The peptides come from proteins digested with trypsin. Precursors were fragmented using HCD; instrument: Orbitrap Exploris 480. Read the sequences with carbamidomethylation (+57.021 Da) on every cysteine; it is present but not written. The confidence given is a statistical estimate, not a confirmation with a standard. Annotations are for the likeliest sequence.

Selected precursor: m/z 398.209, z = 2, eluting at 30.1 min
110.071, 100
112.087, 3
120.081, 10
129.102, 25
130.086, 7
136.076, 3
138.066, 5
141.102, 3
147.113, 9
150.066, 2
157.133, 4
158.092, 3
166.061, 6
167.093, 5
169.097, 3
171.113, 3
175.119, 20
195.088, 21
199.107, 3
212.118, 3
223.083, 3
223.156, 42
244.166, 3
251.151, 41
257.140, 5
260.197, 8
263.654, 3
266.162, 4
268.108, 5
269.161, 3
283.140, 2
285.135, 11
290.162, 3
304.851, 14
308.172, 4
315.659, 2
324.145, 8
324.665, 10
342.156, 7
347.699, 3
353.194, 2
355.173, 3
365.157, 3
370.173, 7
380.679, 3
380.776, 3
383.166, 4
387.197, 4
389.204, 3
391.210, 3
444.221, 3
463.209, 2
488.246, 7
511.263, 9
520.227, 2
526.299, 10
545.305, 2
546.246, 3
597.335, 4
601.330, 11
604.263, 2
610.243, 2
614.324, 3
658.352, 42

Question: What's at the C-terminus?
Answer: R = arginine.

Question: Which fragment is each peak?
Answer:
110.071	immonium H
112.087	immonium R-NH3
158.092	y1-NH3
167.093	a2
171.113	internal-GI
175.119	y1
195.088	b2
199.107	internal-TP
290.162	b3-H2O
308.172	b3
370.173	y3-NH3
387.197	y3
389.204	precursor-H2O^2
391.210	b4-H2O
488.246	y4
601.330	y5
658.352	y6

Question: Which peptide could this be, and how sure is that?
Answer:
- HGITPDR [firm]